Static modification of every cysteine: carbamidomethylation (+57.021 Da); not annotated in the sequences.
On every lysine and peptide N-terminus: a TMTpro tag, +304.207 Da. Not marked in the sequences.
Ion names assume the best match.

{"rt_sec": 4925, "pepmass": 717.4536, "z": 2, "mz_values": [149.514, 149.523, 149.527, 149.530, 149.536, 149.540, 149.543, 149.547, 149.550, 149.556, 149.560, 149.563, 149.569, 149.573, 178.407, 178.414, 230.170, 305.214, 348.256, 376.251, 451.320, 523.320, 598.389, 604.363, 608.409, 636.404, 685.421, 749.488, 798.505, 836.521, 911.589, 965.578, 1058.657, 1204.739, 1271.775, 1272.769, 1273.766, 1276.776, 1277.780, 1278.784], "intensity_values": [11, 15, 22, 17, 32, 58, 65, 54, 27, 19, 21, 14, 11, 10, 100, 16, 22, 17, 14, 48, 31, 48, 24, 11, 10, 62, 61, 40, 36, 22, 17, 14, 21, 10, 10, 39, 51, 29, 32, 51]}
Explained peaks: y1 +K = 451.320, y2 +F = 598.389, y3 +S = 685.421, y4 +I = 798.505, y5 +I = 911.589, y6 +F = 1058.657, b1 +A = 376.251, b2 +F = 523.320, b3 +I = 636.404, b4 +I = 749.488, b5 +S = 836.521, b6-H2O = 965.578, a1 = 348.256, a3 = 608.409, cleaved tag = 305.214
Leading candidate: AFIISFK
Confidence: high
Calculated mass: 1432.8939 Da | Intensity explained: 38% | Bond coverage: 6 of 6 | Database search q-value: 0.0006 | Protein match: Phosphopantothenate--cysteine ligase (PPCS, Q9HAB8) | Protein positions: 225-231 | Neutral mass: 1432.893 Da

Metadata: The biological source of the sample is Homo sapiens. The digestion used trypsin. Mass spectrometer: Orbitrap Fusion Lumos. Fragmentation method: HCD.